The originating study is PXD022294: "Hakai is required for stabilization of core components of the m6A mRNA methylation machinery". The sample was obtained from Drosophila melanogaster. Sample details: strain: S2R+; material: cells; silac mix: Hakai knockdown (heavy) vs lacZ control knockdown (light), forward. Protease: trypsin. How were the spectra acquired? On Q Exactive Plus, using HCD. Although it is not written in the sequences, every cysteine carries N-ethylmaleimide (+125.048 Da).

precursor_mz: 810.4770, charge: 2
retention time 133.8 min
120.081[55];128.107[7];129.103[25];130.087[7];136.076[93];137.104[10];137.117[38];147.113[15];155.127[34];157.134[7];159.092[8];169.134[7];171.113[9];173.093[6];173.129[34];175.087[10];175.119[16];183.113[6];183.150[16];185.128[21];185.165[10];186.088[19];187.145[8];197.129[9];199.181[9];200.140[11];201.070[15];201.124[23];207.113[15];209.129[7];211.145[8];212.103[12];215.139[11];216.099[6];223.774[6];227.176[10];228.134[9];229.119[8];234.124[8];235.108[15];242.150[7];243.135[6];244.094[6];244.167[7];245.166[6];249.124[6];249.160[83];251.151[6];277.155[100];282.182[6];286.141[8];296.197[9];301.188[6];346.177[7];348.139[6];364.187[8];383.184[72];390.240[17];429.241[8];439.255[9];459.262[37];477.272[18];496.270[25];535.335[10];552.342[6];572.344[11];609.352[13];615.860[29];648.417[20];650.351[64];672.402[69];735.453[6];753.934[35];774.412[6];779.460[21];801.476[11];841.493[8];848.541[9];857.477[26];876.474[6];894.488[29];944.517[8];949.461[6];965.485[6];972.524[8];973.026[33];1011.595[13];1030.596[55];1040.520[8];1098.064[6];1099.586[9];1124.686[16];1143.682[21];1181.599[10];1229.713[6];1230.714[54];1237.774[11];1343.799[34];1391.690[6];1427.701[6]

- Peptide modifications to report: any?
  Yes, the peptide has a heavy SILAC label on K6 and a heavy SILAC label on K13.

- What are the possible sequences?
  LYLSIK(+8.01)DGILLCK(+8.01)
Estimated probability: 0.99

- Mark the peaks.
  136.076 (Imm-Y); 137.117 (y1-H2O); 155.127 (y1); 171.113 (internal GI); 173.129 (internal LS-CO); 183.113 (internal LS-H2O); 199.181 (internal IL-CO); 201.124 (internal LS); 227.176 (internal IL); 249.160 (a2); 277.155 (b2); 286.141 (internal DGI); 346.177 (internal YLS-H2O); 364.187 (internal YLS); 383.184 (y2); 390.240 (b3); 459.262 (b4-H2O); 477.272 (b4); 496.270 (y3); 572.344 (y9++); 609.352 (y4); 615.860 (y10++); 672.402 (y11++); 753.934 (y12++); 779.460 (y6); 801.476 (prec-H2O++); 841.493 (b7); 876.474 (y7-H2O); 894.488 (y7); 1011.595 (b9); 1030.596 (y8); 1124.686 (b10); 1143.682 (y9); 1230.714 (y10); 1237.774 (b11); 1343.799 (y11)